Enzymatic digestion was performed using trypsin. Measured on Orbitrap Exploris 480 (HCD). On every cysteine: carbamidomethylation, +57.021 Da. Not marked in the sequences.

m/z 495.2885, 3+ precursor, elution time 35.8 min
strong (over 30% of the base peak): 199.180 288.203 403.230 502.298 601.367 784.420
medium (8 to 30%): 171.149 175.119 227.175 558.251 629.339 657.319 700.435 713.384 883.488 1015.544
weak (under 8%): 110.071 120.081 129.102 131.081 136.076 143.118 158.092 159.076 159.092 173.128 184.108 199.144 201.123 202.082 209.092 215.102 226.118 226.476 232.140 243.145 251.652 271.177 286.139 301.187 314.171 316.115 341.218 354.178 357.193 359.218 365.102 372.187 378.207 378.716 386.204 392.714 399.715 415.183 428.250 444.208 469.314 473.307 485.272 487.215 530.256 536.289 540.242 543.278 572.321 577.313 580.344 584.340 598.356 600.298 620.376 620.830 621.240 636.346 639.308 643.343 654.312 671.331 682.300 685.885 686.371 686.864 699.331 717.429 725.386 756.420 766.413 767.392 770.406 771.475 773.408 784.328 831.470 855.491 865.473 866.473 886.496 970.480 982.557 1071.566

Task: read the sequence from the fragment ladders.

The precursor's neutral mass is 1482.844 Da, given m/z 495.2885 and charge 3+.

y series from the C-terminal end, starting value H2O + H+ (19.018):
y1 175.119: +156.101 = R
y2 288.203: +113.084 = L/I
y3 403.230: +115.027 = D
y4 502.298: +99.068 = V
y5 601.367: +99.069 = V
y6 700.435: +99.068 = V
y7 771.475: +71.040 = A
y8 886.496: +115.021 = D
y9 1015.544: +129.048 = E
Final y -> MH+: 468.31 = a gap of unknown composition

With a proton (1.007) as the starting point, the b ladder from the N-terminus reads:
b2 227.175: +226.168 = maybe L/I + L/I
b3 341.218: +114.043 = N
b4 469.314: +128.096 = K
b5 598.356: +129.042 = E
b6 713.384: +115.028 = D
b7 784.420: +71.036 = A
b8 883.488: +99.068 = V
b9 982.557: +99.069 = V

These singly charged ions give only part of the sequence: [gap 226.168]NKEDAVVVDLR. Read L as L or I.

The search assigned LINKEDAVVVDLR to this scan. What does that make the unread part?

226.168 = LI (calculated 226.168)
Its calculated mass is 1482.841 Da, and the precursor gives 1482.844.

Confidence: very strong
Peak annotations: 175.119 [y1], 288.203 [y2], 403.230 [y3], 502.298 [y4], 251.652 [y4^2], 601.367 [y5], 301.187 [y5^2], 700.435 [y6], 771.475 [y7], 886.496 [y8], 1015.544 [y9], 572.321 [y10^2], 629.339 [y11^2], 685.885 [y12^2], 227.175 [b2], 341.218 [b3], 469.314 [b4], 598.356 [b5], 713.384 [b6], 357.193 [b6^2], 784.420 [b7], 392.714 [b7^2], 883.488 [b8], 982.557 [b9], 158.092 [y1-NH3], 271.177 [y2-NH3], 386.204 [y3-NH3], 485.272 [y4-NH3], 584.340 [y5-NH3], 620.830 [y11-NH3^2], 580.344 [b5-H2O], 766.413 [b7-H2O], 767.392 [b7-NH3], 865.473 [b8-H2O], 199.180 [a2], 756.420 [a7], 855.491 [a8], 171.149 [internal VV-CO], 199.144 [internal VV], 215.102 [internal VD], 243.145 [internal NK], 286.139 [internal DAV], 314.171 [internal VVD], 316.115 [internal EDA], 354.178 [internal NKE-H2O], 372.187 [internal NKE], 415.183 [internal EDAV], 444.208 [internal KEDA], 487.215 [internal NKED]